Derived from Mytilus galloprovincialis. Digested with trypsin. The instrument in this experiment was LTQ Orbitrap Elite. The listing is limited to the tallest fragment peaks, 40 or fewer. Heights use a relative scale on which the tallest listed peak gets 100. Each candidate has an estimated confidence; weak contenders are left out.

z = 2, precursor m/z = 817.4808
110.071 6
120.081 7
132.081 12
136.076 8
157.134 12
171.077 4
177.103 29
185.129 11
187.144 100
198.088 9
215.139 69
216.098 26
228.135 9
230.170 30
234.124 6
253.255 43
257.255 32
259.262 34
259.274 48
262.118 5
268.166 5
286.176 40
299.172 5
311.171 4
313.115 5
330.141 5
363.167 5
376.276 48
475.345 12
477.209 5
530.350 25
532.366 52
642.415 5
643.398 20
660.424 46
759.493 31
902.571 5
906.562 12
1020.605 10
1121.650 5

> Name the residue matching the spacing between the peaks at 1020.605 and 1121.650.
The distance between the peaks is 101.045, which fits the residue mass of threonine (T), 101.048.

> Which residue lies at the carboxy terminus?
K (lysine).

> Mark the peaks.
mz,ion
376.28,y1
475.35,y2
532.37,y3
660.42,y4
759.49,y5
906.56,y6
1020.61,y7
1121.65,y8
215.14,b2
286.18,b3
642.42,y4-H2O
643.40,y4-NH3
268.17,b3-H2O
187.14,a2
157.13,int. IA-CO
185.13,int. IA
198.09,int. NT-H2O
216.10,int. NT
228.14,int. LN
234.12,int. NF-CO
262.12,int. NF
299.17,int. ALN
330.14,int. NTN
363.17,int. TNF
477.21,int. NTNF
120.08,immonium F
230.17,intact tag

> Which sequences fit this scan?
TIALNTNFVQGVK[TMT6plex] (near certain)

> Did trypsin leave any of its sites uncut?
None present.